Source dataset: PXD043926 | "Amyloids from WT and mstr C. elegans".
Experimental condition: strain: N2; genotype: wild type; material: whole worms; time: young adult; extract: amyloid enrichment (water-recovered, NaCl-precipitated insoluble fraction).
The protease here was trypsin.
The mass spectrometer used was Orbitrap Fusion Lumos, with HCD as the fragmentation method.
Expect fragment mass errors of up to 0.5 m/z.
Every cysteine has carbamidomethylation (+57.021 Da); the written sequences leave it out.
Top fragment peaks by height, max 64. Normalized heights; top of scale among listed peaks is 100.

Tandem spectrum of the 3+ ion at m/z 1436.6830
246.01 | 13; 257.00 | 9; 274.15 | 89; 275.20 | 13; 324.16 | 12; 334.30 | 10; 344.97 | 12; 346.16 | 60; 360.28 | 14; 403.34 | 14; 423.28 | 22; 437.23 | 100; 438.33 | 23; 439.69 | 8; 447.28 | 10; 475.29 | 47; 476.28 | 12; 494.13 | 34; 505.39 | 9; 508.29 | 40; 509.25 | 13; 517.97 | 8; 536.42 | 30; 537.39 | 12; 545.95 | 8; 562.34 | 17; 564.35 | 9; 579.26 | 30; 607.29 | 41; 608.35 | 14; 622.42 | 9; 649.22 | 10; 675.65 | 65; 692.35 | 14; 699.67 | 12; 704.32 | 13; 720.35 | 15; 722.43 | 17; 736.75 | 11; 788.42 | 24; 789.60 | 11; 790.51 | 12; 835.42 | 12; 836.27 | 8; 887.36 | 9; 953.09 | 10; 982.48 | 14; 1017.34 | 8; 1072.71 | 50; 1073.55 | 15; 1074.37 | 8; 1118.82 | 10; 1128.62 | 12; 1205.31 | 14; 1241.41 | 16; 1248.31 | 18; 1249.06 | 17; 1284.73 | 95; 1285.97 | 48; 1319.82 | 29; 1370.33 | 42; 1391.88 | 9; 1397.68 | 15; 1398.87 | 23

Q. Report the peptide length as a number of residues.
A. 39 residues.

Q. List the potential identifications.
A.
1. LCYVALDFEQEMATAASSSSLEKSYELPDGQVITVGNER [almost certain, 99%]

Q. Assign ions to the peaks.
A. 475.29 -> y4 | 675.65 -> y6 | 788.42 -> y7 | 887.36 -> y8 | 1072.71 -> y10 | 1284.73 -> y12 | 1397.68 -> y13 | 699.67 -> y13^2 | 953.09 -> y17^2 | 1017.34 -> y18^2 | 1248.31 -> y23^2 | 274.15 -> b2 | 437.23 -> b3 | 536.42 -> b4 | 607.29 -> b5 | 720.35 -> b6 | 835.42 -> b7 | 982.48 -> b8 | 1391.88 -> b25^2 | 508.29 -> y9^2 or a4 | 438.33 -> b3 13C | 476.28 -> y4 13C | 537.39 -> b4 13C | 608.35 -> b5 13C | 789.60 -> y7 13C | 836.27 -> b7 13C | 1073.55 -> y10 13C

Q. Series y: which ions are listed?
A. y4, y6, y7, y8, y10, y12, y13, y17, y18 and y23.

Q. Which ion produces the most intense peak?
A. m/z 437.23, ion b3, the first 3 residues (LCY), charge 1+.